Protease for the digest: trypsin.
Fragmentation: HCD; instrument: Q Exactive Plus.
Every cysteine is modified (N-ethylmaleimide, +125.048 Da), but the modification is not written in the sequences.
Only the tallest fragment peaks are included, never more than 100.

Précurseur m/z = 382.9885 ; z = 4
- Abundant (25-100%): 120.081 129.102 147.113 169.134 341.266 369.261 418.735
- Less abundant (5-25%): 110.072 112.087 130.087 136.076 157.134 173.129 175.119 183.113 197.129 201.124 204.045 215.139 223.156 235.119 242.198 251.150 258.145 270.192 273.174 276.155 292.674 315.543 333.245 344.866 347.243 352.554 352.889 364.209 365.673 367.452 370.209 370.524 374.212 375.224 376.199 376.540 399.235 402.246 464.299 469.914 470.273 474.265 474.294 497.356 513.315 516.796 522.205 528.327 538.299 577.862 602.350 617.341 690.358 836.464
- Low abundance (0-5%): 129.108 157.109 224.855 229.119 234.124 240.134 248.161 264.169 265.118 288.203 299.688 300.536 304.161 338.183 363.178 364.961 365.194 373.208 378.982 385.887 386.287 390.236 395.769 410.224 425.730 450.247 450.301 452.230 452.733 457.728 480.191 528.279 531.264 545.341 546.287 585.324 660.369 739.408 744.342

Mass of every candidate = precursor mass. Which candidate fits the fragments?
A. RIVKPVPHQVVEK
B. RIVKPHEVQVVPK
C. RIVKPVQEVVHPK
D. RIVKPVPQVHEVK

A, sequence RIVKPVPHQVVEK.

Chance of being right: 99%
Peak annotations:
110.07: H immonium
112.09: R-NH3 immonium
129.10: y1-H2O
130.09: y1-NH3
147.11: y1
242.20: a2
258.15: y2-H2O
270.19: b2
276.16: y2
292.67: y5-H2O^2
341.27: a3
344.87: y9^3
347.24: b6^2
352.55: b9^3
352.89: b9^3+i
363.18: internal-PHQ
365.19: internal-HQV
369.26: b3
370.21: y6^2
375.22: y3
395.77: b7^2
410.22: y7-NH3^2
418.74: y7^2
464.30: b8^2
474.29: y4
497.36: b4
516.80: y9^2
528.33: b9^2
577.86: b10^2
585.32: y5-NH3
602.35: y5
690.36: internal-PHQVVE
739.41: y6
836.46: y7